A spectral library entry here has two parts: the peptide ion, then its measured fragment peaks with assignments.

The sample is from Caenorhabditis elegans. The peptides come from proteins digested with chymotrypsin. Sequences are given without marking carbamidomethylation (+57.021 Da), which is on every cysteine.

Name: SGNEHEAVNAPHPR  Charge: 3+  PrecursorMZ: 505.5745
m/z 129.10: 9999
m/z 136.08: 1258
m/z 147.08: 905
m/z 156.08: 1672
m/z 157.13: 699
m/z 158.09: 962 <y1-17>
m/z 173.09: 976
m/z 175.12: 3435 <y1>
m/z 182.08: 1376
m/z 183.15: 748
m/z 187.14: 926
m/z 205.12: 1293 <y3^2+>
m/z 211.12: 1849
m/z 226.12: 847
m/z 226.15: 715
m/z 228.15: 1529
m/z 235.12: 1642
m/z 240.13: 1400
m/z 247.16: 756
m/z 253.65: 1460 <y4^2+>
m/z 255.15: 1400 <y2-17>
m/z 272.17: 5468 <y2>
m/z 303.21: 724
m/z 304.66: 843
m/z 340.64: 766
m/z 349.15: 729
m/z 359.24: 1070
m/z 380.72: 1282
m/z 409.23: 2095 <y3>
m/z 446.27: 7294
m/z 454.24: 2168
m/z 489.28: 880
m/z 499.93: 906
m/z 525.21: 1184 <b5>
m/z 525.28: 2820
m/z 574.37: 4697
m/z 577.32: 1369 <y5>
m/z 594.33: 875
m/z 598.33: 978
m/z 608.32: 1177
m/z 614.31: 719
m/z 617.37: 822
m/z 626.33: 1733
m/z 654.25: 2300 <b6>
m/z 691.36: 3813 <y6>
m/z 700.40: 968
m/z 703.41: 960
m/z 725.29: 4790 <b7>
m/z 727.38: 1449
m/z 735.87: 1135
m/z 745.43: 1296
m/z 755.37: 1633
m/z 760.43: 4069
m/z 796.36: 1365 <a8>
m/z 812.39: 2376
m/z 824.36: 3366 <b8>
m/z 861.47: 792 <y8>
m/z 882.44: 711
m/z 889.48: 1261
m/z 913.44: 1514
m/z 938.40: 1589 <b9>
m/z 941.43: 1975
m/z 990.51: 1401 <y9>
m/z 1009.49: 4768
Confidence in the match: 0.99